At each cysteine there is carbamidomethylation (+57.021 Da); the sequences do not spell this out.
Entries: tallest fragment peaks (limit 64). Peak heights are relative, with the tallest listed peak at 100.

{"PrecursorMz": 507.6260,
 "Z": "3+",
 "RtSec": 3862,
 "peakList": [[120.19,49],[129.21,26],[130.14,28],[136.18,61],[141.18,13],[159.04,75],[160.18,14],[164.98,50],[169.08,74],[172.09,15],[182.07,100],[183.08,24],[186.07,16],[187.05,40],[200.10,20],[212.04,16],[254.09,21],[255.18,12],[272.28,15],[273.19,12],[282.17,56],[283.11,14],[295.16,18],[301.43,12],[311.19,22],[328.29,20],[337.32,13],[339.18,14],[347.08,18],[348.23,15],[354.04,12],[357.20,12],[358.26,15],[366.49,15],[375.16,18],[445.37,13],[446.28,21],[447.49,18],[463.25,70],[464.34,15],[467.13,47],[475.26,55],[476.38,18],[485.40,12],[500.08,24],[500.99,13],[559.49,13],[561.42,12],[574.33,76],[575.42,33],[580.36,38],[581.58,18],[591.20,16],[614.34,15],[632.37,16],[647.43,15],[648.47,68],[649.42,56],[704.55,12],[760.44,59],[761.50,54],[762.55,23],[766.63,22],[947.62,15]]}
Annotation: 182.07 = y1; 574.33 = b5; 159.04 = Imm-W; 463.25 = y4; 648.47 = y6; 136.18 = Imm-Y; 760.44 = b6; 475.26 = b4; 120.19 = Imm-F; 575.42 = b5 13C; 311.19 = b3-NH3; 328.29 = b3; 200.10 = b2; 476.38 = b4 13C; 295.16 = y2; 947.62 = y8; 464.34 = y4 13C; 172.09 = a2; 614.34 = b11++
Rank 1: KAQFVWLGKPAIY (high)
PTMs: none | Error: +0.7 ppm | Termini: one end was not made by the enzyme | Order not shown by the fragments: K1-A2, G8-K9, P10-A11

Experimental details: Sample source (organism): Methylorubrum extorquens PA1. Sample details: strain: PA1; material: bacterial cells. Digested with trypsin. Instrument: Orbitrap Fusion, HCD. MS2 resolution: low (0.5 m/z tolerance).